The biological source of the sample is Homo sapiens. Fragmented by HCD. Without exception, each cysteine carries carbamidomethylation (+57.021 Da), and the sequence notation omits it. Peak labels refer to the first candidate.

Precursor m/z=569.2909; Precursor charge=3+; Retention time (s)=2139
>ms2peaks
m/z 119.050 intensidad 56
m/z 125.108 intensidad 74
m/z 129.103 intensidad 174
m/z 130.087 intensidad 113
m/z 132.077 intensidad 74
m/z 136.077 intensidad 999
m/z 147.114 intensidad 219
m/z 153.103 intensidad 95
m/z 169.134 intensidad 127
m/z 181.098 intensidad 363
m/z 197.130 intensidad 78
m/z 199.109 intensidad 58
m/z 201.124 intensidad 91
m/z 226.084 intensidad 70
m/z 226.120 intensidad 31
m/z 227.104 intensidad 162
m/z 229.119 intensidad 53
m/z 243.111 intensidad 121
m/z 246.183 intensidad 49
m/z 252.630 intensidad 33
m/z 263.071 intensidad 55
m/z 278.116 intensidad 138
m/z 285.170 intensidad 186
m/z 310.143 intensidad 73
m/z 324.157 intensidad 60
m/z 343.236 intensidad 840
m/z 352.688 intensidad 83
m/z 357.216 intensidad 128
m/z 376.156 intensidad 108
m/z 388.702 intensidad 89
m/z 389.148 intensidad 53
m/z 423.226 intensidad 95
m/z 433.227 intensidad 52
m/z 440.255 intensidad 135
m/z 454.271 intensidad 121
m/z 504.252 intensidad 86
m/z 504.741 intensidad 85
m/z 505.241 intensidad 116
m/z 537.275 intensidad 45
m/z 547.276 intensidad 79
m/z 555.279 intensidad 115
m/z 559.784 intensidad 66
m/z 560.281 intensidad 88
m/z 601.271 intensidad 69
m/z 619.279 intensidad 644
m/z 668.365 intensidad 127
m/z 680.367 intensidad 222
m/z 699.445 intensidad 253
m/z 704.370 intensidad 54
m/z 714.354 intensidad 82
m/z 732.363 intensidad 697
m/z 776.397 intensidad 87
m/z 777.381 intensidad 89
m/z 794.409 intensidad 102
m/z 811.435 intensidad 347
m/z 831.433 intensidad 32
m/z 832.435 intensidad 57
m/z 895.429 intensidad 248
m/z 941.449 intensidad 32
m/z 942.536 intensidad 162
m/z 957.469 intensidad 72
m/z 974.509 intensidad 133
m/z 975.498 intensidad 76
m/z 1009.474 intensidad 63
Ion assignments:
136.077: Y immonium
343.236: y3
732.363: b6
619.279: b5
811.435: y7
895.429: b7
680.367: y6-NH3
147.114: y1
285.170: y5^2
129.103: y1-H2O
227.104: b2-NH3
278.116: internal-YN
440.255: b4-CH4SO
974.509: y8
357.216: b3
169.134: internal-PV-CO
668.365: b6-CH4SO
454.271: y4-H2O
243.111: internal-NQ
505.241: b8^2
555.279: b5-CH4SO
130.087: y1-NH3
376.156: internal-DIM[Oxidation]
794.409: y7-NH3
423.226: internal-PEPV
201.124: internal-DI-CO
504.252: b4
714.354: b6-H2O
197.130: internal-PV
310.143: b5^2
957.469: y8-NH3
601.271: b5-H2O
1009.474: b8
324.157: internal-PEP
263.071: internal-M[Oxidation]D
704.370: a6
229.119: internal-DI
246.183: y2
252.630: b4^2
831.433: b7-CH4SO
226.120: b2-H2O
ID: KDIM[Oxidation]DLYNQPEPVK
Estimated confidence: secure
Modifications: oxidation on M4
Chemical formula: C75H120N18O25S
Intensity explained: 77%
Bond coverage: 10 of 13
Observed mass: 1704.851 Da